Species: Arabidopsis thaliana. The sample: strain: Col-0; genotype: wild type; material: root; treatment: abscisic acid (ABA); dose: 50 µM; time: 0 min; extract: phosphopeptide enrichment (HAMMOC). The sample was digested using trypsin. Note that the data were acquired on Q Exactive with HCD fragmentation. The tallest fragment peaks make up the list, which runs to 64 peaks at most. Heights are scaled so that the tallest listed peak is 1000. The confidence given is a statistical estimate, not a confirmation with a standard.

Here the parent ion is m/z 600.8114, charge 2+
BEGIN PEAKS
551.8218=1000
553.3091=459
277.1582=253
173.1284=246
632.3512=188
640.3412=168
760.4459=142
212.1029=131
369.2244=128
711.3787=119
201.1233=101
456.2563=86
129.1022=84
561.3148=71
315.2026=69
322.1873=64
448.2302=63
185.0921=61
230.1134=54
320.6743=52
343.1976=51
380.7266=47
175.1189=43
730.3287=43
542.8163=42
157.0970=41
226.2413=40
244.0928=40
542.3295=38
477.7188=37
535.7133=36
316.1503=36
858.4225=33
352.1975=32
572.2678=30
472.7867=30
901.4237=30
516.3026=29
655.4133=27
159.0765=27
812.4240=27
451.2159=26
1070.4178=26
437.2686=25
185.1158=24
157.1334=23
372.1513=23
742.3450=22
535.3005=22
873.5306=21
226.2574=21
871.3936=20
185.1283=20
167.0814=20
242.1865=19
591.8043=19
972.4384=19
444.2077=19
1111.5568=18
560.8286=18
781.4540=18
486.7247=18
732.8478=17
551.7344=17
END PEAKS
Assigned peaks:
175.1189 y1 +R
322.1873 y2 +F
730.3287 y6
858.4225 y7 +K
159.0765 b2 +AS
230.1134 b3 +A
343.1976 b4 +I
542.3295 b6 +KA
655.4133 b7 +L
448.2302 y4-H3PO4
561.3148 y5-H3PO4
632.3512 y6-H3PO4
760.4459 y7-H3PO4
380.7266 y7-H3PO4 2+
873.5306 y8-H3PO4
437.2686 y8-H3PO4 2+
472.7867 y9-H3PO4 2+
1111.5568 y10-H2O
516.3026 y10-H3PO4 2+
212.1029 b3-H2O
781.4540 b9-H3PO4
315.2026 a4
551.8218 p-H3PO4 2+
591.8043 p-H2O 2+
157.1334 internal AI-CO
185.1283 internal AI
242.1865 internal IK
Proposed sequence: ASAIKALGS[Phospho]FR (confidence 99%)
Modifications: phosphorylation on S9
Chemical formula: C50H86N15O17P
Calculated mass: 1199.6064 Da
Mass error: +1.6 ppm
Bond coverage: 8 of 10
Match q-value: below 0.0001
Observed mass: 1199.608 Da
Residues whose order the peaks leave open: A1-S2, G8-S9